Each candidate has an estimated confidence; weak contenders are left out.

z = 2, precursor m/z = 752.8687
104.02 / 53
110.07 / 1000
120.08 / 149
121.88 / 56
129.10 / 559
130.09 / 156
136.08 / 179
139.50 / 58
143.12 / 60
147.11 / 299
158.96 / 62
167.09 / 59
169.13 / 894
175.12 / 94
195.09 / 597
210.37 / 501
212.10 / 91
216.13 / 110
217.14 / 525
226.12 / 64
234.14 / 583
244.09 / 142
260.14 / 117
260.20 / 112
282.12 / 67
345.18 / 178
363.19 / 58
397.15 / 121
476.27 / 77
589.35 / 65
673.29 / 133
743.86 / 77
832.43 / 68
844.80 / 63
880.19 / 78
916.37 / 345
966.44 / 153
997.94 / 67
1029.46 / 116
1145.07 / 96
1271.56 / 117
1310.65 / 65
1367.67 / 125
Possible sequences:
1) HGSDYLQDLLESK (secure)
Modified residues: none
Elemental formula: C65H101N17O24
Theoretical neutral mass: 1503.7205 Da
Intensity explained: 59%
Cleavages seen: 10 of 12
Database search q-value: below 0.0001
Source protein: Immunity protein YqcF (yqcF, P45941)
Species: Bacillus subtilis
Order not fixed by the main ion series: Y5-L6, Q7-D8
Fragment ions:
110.07	imm. H
129.10	y1-H2O
130.09	y1-NH3
136.08	imm. Y
147.11	y1
167.09	a2
195.09	b2
216.13	y2-H2O
234.14	y2
244.09	internal QD
282.12	b3
345.18	y3-H2O
363.19	y3
397.15	b4
476.27	y4
673.29	b6
743.86	parent-H2O++
916.37	b8
1029.46	b9
1310.65	y11
1367.67	y12

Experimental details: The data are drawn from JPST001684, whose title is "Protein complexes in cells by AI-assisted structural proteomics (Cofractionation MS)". Taxon: Bacillus subtilis subsp. subtilis str. 168. Sample details: strain: 168. Proteolytic enzyme: trypsin. MS instrument: Q Exactive.